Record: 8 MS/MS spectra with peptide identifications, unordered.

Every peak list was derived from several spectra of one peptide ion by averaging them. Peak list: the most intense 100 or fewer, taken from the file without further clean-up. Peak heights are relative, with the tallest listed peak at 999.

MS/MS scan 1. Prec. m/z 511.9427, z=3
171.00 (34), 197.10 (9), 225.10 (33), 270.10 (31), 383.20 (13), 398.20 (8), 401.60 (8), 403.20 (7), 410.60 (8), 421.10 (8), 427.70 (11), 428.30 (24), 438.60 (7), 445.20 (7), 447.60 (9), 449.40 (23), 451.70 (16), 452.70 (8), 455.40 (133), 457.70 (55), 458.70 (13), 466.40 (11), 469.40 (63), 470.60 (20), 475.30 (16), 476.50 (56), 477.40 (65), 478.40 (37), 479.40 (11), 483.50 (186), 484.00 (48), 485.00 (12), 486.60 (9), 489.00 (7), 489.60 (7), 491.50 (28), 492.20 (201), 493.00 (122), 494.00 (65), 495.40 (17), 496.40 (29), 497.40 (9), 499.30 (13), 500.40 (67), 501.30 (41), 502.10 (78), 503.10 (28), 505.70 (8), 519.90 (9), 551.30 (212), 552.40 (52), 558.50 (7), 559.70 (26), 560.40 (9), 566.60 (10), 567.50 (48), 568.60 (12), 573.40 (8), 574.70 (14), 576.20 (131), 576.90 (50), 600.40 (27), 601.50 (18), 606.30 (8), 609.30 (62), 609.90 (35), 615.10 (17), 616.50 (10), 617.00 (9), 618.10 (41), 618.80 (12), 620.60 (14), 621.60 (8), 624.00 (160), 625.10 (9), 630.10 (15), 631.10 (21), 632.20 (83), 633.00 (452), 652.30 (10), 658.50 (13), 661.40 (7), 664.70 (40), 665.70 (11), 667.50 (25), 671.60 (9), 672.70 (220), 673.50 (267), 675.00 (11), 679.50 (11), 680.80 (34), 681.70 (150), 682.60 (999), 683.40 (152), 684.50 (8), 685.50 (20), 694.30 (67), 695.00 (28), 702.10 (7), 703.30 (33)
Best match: GLVLWMAPDGLYAK
P(correct): 0.90
Chemical formula: C73H112N16O18S | Backbone bonds with an ion: 4 of 13
Explained peaks: b2 (171.00), b3 (270.10), y9^2 or b9-H2O^2 (483.50), b9^2 (492.20), y5 (551.30), y5+i (552.40), y10^2 (576.20), y11-H2O^2 (624.00), y11^2 (633.00), y12-H2O^2 (673.50), y12^2 (682.60)

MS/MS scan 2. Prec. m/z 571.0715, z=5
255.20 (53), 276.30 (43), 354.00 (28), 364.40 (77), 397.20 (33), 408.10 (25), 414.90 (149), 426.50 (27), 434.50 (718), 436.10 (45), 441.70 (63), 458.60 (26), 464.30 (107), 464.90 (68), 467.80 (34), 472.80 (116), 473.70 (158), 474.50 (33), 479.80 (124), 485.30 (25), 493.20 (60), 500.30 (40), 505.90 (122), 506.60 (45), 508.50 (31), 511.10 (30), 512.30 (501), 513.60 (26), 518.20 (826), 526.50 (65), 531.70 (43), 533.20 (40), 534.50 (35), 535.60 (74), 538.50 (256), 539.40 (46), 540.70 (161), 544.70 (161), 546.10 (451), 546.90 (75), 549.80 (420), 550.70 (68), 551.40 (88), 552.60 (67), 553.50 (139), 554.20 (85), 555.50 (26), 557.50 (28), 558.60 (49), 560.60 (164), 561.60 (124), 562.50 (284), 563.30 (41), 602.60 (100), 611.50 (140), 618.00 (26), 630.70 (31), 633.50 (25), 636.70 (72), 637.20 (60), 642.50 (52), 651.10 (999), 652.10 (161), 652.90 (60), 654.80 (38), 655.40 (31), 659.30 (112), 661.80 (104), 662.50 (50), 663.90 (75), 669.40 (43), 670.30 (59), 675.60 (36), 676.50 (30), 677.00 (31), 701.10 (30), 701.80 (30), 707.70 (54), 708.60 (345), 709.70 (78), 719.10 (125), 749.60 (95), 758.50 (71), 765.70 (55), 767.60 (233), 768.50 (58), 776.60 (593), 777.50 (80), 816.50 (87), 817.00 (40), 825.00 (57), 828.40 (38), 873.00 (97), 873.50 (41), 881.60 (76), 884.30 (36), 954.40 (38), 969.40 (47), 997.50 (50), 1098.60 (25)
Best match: AESPHTHSTSADTNDPIYVGGYPAHVK
P(correct): 0.99
Chemical formula: C124H183N35O43 | Backbone bonds with an ion: 9 of 26
Explained peaks: y8^2 (414.90), y9^2 (464.30), y13^3 (472.80), b14^3 (479.80), b10^2 or b15^3 (518.20), y10^2 (546.10), y5 (551.40), b11^2 (554.20), b12^2 (611.50), y12^2 (651.10), b13^2 (661.80), y13^2 (708.60), b14^2 (719.10), b15^2 (776.60), y8 (828.40)

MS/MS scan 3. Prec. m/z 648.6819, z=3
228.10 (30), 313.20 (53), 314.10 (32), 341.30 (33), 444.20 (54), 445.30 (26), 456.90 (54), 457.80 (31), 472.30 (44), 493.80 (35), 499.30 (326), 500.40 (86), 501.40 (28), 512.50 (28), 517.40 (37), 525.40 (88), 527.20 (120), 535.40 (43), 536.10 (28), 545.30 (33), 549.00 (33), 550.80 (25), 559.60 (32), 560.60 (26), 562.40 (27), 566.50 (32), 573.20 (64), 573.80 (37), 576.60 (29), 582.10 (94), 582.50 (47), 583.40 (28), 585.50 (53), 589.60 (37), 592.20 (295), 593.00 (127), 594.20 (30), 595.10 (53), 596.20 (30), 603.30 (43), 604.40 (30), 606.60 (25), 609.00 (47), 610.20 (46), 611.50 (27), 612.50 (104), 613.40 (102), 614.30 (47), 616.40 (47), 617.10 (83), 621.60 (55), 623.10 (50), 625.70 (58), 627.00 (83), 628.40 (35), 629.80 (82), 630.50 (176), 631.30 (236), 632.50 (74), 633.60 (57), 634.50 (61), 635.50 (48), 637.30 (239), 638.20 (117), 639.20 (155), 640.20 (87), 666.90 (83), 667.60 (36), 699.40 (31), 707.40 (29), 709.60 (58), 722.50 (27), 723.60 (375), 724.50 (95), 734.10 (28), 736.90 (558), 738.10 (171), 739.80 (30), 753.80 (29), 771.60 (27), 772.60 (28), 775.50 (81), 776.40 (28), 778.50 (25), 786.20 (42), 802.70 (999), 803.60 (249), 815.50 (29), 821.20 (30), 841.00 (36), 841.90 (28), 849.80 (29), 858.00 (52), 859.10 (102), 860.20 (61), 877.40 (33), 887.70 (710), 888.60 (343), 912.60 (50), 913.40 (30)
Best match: GLGLMYFIHHYLPGGLR
P(correct): 0.99
Chemical formula: C93H138N24O20S | Backbone bonds with an ion: 11 of 16
Explained peaks: b3 (228.10), b4 (341.30), b5 (472.30), y5 (499.30), y5+i (500.40), y9^2 (525.40), y10^2 (582.10), y15^3 (592.20), y6 (612.50), y16^3 (629.80), b11^2 (666.90), b12^2 (723.60), y12^2 (736.90), y7 (775.50), y7+i (776.40), y13^2 (802.70), y14^2 (859.10), y15^2 (887.70), y8 (912.60), y8+i (913.40)

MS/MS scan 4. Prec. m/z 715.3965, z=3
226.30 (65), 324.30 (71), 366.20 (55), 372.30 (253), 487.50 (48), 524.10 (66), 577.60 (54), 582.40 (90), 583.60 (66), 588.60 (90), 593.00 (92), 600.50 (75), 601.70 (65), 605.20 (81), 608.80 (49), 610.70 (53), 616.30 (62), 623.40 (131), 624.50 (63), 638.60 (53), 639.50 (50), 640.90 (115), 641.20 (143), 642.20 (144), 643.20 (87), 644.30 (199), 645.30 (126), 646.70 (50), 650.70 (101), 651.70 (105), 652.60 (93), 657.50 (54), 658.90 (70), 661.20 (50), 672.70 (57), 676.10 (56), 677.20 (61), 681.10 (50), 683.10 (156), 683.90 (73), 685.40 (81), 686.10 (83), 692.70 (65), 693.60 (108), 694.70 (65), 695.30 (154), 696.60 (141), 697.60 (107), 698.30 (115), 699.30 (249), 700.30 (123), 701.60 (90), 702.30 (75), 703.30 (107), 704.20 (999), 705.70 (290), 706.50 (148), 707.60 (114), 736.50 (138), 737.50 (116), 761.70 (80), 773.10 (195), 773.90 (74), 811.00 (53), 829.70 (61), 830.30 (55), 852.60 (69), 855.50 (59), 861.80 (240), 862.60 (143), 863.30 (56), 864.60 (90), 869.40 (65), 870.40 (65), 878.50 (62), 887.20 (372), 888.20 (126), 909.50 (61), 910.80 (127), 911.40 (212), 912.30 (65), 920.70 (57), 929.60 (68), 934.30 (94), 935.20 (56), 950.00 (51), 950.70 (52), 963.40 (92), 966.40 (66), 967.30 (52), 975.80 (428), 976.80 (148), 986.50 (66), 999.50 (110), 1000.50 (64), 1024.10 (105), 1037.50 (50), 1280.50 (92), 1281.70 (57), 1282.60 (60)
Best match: GHEVTVLKPSAYYVLDPKK
P(correct): 0.99
Chemical formula: C100H158N24O28 | Backbone bonds with an ion: 12 of 18
Explained peaks: b3 (324.30), y3 (372.30), y4 (487.50), y5-H2O (582.40), y5 (600.50), b6 (623.40), b6+i (624.50), y11^2 (641.20), b12^2 (642.20), b7 (736.50), y13^2 (761.70), b14^2 (773.10), y14^2 (811.00), b15^2 (829.70), y15^2 (861.80), y7 (862.60), b8 (864.60), b16^2 (887.20), y16^2 (911.40), y17^2 (975.80), b18^2 (999.50)

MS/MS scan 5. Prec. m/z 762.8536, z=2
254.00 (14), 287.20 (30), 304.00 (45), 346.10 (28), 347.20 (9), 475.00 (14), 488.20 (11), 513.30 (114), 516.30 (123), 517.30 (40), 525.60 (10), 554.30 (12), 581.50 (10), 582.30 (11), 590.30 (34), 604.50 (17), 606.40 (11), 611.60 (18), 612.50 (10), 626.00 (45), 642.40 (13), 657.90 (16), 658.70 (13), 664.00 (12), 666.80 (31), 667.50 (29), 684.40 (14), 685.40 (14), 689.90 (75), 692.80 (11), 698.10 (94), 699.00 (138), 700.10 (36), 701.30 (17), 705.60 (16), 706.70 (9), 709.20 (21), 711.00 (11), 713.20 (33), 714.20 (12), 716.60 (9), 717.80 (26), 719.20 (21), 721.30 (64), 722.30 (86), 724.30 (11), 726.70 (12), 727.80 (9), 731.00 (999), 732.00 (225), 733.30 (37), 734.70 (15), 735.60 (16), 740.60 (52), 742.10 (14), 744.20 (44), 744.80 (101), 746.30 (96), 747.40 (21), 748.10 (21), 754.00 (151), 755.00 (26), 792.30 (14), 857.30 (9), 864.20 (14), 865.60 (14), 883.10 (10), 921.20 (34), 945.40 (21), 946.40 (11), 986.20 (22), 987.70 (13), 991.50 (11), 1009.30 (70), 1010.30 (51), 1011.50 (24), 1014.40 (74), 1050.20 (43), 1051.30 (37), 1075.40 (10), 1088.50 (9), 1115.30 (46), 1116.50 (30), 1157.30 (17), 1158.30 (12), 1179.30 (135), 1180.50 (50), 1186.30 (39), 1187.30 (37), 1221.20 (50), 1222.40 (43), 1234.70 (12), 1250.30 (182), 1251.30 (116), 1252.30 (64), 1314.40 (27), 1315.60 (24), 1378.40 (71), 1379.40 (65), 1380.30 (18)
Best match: FRPDM[+15.9949]EEEEAKK
P(correct): 0.99
Chemical formula: C64H101N17O24S | Backbone bonds with an ion: 8 of 11
Explained peaks: b2 (304.00), y3 (346.10), b4 (516.30), b4+i (517.30), y6 (733.30), parent-H2O^2 (754.00), b7 (921.20), y8 (1009.30), y8+i (1010.30), b8 (1050.20), b9 (1179.30), b9+i (1180.50), b10 (1250.30), b10+i (1251.30), b11 (1378.40), b11+i (1379.40)

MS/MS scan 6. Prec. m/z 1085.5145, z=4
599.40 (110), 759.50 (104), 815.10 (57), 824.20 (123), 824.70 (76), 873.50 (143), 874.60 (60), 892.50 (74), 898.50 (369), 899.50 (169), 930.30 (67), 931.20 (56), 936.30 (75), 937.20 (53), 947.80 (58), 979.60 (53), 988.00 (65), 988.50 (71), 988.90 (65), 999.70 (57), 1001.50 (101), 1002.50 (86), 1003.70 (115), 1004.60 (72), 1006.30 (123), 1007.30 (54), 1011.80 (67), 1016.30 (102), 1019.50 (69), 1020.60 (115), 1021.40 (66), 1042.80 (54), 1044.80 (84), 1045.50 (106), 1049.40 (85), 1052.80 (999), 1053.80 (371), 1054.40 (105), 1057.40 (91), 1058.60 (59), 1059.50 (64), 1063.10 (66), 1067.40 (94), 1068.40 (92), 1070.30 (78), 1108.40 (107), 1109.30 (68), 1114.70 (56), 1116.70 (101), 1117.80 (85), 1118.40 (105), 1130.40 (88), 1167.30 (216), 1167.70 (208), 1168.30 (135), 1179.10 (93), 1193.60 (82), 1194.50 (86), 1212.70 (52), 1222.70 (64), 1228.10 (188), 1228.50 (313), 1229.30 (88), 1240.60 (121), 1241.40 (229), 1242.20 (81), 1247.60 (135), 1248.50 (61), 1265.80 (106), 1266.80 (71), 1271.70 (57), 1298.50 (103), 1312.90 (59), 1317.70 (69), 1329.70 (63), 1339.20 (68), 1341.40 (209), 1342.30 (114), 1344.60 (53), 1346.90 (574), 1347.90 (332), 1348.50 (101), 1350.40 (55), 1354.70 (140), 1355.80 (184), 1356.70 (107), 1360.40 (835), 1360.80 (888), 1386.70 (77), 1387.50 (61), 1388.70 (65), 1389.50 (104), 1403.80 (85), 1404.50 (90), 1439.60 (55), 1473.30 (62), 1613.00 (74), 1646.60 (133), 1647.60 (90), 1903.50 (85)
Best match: FLGPEIFFHPEFANPDFM[+15.9949]ESISDVVDEVIQNC[+57.0215]PIDVR
P(correct): 0.98
Chemical formula: C197H288N46O61S2 | Backbone bonds with an ion: 13 of 36
Explained peaks: y5 (599.40), y6 (759.50), b14^2 (824.20), y7 (873.50), y7+i (874.60), y8 (1001.50), b17^2 (1003.70), y18-H2O^2 (1020.60), y9 (1114.70), y29^3 (1130.40), y20^2 or b10-H2O (1167.70), y31^3 (1228.50), y21^2 or b21^2 (1241.40), y22^2 (1298.50), y34^3 (1341.40), y23^2 (1346.90), y35^3 (1360.40), y24^2 (1404.50)

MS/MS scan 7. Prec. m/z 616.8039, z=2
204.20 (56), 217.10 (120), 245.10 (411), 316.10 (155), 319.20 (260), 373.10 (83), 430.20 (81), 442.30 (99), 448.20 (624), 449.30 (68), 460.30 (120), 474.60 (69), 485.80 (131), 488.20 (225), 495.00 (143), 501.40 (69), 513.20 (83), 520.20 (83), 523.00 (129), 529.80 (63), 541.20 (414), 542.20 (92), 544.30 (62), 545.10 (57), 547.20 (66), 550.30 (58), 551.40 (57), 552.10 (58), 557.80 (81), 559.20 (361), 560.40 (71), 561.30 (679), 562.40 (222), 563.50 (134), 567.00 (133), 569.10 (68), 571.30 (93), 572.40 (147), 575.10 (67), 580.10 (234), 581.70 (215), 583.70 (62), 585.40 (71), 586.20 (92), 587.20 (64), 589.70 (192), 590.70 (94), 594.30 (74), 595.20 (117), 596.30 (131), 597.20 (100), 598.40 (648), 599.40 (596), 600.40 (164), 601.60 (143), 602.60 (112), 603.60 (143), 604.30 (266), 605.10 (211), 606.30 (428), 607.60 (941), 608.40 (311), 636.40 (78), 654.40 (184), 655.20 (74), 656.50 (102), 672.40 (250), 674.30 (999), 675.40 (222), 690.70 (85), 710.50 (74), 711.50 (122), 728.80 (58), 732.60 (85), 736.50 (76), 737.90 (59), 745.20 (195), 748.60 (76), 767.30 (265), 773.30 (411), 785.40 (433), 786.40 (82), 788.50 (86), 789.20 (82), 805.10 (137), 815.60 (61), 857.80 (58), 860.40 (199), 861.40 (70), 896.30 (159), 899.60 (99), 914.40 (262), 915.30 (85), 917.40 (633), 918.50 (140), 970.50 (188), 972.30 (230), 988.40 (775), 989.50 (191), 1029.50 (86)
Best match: DEAGSVLLEDGK
P(correct): 0.99
Chemical formula: C51H85N13O22 | Backbone bonds with an ion: 9 of 11
Explained peaks: y2 (204.20), a2 (217.10), b2 (245.10), b3 (316.10), y3 (319.20), b4 (373.10), y4-H2O (430.20), y4 (448.20), y4+i (449.30), y10^2 (495.00), b6-H2O (541.20), b6-H2O+i (542.20), y5-NH3 (544.30), b6 (559.20), y5 (561.30), y5+i (562.40), parent-H2O^2 (607.60), b7 (672.40), y6 (674.30), y6+i (675.40), b8-H2O (767.30), y7 (773.30), b8 (785.40), b8+i (786.40), y8 (860.40), y8+i (861.40), b9 (914.40), b9+i (915.30), y9 (917.40), y9+i (918.50), y10-H2O (970.50), y10 (988.40), y10+i (989.50), b10 (1029.50)

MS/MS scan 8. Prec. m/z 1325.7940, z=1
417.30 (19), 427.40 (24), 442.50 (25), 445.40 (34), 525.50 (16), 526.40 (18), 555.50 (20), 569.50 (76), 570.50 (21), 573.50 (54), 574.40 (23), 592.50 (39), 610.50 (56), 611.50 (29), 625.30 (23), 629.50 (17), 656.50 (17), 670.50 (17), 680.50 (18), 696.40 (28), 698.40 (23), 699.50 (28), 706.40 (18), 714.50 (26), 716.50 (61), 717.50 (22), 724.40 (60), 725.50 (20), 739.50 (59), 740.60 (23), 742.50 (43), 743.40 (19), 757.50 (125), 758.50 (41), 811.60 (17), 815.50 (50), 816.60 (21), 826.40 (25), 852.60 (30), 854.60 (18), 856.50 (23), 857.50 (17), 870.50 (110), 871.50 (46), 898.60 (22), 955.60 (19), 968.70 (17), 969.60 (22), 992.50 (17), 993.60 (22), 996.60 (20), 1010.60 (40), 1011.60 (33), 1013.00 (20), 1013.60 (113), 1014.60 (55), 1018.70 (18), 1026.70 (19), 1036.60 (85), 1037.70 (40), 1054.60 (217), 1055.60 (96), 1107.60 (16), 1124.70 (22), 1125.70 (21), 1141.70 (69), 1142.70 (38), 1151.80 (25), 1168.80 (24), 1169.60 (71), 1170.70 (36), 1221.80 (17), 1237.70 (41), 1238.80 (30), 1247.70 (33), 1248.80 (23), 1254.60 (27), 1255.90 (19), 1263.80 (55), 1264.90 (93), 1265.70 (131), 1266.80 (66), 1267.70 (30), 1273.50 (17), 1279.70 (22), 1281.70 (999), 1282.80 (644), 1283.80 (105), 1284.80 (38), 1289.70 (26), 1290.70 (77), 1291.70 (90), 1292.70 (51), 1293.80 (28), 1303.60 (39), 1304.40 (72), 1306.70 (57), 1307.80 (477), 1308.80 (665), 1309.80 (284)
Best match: ALKPTVFPTVPR
P(correct): 0.99
Chemical formula: C63H104N16O15 | Backbone bonds with an ion: 3 of 11
Explained peaks: b7 (757.50), b7+i (758.50), y9 (1013.60), y9+i (1014.60), b10-H2O (1036.60), b10-H2O+i (1037.70), b10 (1054.60), b10+i (1055.60), parent-H2O (1307.80), parent-NH3 (1308.80)

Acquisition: organism=Rattus norvegicus. The fragmentation method was CID. Fragment m/z values are accurate only to about 0.5.